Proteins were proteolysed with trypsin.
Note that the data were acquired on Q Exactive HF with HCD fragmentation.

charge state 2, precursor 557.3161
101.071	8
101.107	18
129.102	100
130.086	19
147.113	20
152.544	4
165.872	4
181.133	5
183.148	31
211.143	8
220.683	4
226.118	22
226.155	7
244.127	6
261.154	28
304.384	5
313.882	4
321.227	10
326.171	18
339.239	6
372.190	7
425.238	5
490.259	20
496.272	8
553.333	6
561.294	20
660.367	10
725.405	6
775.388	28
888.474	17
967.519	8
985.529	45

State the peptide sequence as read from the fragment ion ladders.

Converting the precursor at m/z 557.3161 (2+) to neutral mass gives 1112.618 Da.

y series | from C-terminus | start H2O + H+ (19.018):
y1 147.113: +128.095 = K
y2 261.154: +114.041 = N
y4 490.259: +229.105 = a gap (could be Q + T, in either order)
y5 561.294: +71.035 = A
y6 660.367: +99.073 = V
y7 775.388: +115.021 = D
y8 888.474: +113.086 = L/I
y9 985.529: +97.055 = P
Interval from the last y ion to the full peptide (MH+): 128.10 = K

b series | from N-terminus | start H+ (1.007):
b2 226.155: +225.148 = a gap (could be K + P, in either order)
b3 339.239: +113.084 = L/I
b5 553.333: +214.094 = a gap (could be D + V, in either order)
b? 967.519: +414.186 = a gap of unknown composition
MH+ - H2O - last b ion: 128.10 = K

That gives KPLDVA[229.105 Da]NK; these steps do not settle the rest. L = Leu or Ile.

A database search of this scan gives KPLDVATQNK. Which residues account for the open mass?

229.105 Da is TQ, whose residues add up to 229.106.
Its calculated mass is 1112.619 Da, and the precursor gives 1112.618.

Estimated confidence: firm
Fragment annotation:
147.113 → y1
261.154 → y2
490.259 → y4
561.294 → y5
660.367 → y6
775.388 → y7
888.474 → y8
985.529 → y9
226.155 → b2
339.239 → b3
553.333 → b5
967.519 → b9
129.102 → y1-H2O
130.086 → y1-NH3
244.127 → y2-NH3
372.190 → y3-NH3
321.227 → b3-H2O
101.107 → a1
183.148 → int. PL-CO
211.143 → int. PL
326.171 → int. PLD
425.238 → int. PLDV
496.272 → int. PLDVA
101.071 → imm. Q